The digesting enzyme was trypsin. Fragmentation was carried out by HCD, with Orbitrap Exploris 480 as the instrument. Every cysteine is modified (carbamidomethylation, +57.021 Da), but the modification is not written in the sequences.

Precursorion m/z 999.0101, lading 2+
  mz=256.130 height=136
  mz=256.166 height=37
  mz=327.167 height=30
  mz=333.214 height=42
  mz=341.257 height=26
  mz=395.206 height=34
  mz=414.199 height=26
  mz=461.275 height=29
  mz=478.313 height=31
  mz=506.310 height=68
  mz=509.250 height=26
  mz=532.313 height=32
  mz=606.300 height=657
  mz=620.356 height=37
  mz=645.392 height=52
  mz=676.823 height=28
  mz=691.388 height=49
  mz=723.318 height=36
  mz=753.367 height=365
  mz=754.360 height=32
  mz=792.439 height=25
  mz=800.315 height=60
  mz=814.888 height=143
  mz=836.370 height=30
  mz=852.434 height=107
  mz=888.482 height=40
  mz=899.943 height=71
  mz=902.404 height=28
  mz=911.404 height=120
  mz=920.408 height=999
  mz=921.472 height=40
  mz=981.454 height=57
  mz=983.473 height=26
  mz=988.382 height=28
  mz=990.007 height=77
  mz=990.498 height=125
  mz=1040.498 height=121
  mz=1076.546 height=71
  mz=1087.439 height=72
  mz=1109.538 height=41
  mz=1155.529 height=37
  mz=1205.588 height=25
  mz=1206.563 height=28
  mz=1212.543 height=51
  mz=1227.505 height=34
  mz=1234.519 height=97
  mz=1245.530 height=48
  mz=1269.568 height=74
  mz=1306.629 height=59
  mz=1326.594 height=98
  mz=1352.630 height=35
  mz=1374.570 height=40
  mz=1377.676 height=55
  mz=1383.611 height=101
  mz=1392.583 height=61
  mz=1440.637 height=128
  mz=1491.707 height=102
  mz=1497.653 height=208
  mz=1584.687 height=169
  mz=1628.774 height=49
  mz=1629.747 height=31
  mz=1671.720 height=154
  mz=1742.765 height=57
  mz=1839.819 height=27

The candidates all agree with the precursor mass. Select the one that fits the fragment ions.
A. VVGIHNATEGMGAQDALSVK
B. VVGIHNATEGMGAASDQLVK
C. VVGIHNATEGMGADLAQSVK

C (VVGIHNATEGMGADLAQSVK). The b and y ions that match come to 17 for A, 16 for B and 22 for C.

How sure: confident
What each peak is: 333.214 -> y3 +SVK | 461.275 -> y4 +Q | 532.313 -> y5 +A | 645.392 -> y6 +L | 888.482 -> y9 +GAD | 1076.546 -> y11 +GM | 1205.588 -> y12 +E | 1306.629 -> y13 +T | 1377.676 -> y14 +A | 1491.707 -> y15 +N | 1628.774 -> y16 +H | 814.888 -> y16 2+ | 899.943 -> y18 2+ +GI | 256.166 -> b3 +VVG | 506.310 -> b5 +IH | 620.356 -> b6 +N | 691.388 -> b7 +A | 792.439 -> b8 +T | 921.472 -> b9 +E | 1109.538 -> b11 +GM | 1352.630 -> b14 +GAD | 676.823 -> b14 2+ | 478.313 -> a5 | 990.007 -> p-H2O 2+ | 990.498 -> p-NH3 2+
Probably co-isolated: SAPASSGGGGGGDGMVFPNYGR, 2+, precursor 999.44. Ions: 256.130 -> b3 | 327.167 -> b4 | 395.206 -> y3 | 414.199 -> b5 | 509.250 -> y4 | 606.300 -> y5 | 753.367 -> y6 | 852.434 -> y7 | 983.473 -> y8 | 1040.498 -> y9 | 1155.529 -> y10 | 1212.543 -> y11 | 1269.568 -> y12 | 1326.594 -> y13 | 1383.611 -> y14 | 1392.583 -> b17 | 1440.637 -> y15 | 1497.653 -> y16 | 1584.687 -> y17 | 1671.720 -> y18 | 1742.765 -> y19 | 1839.819 -> y20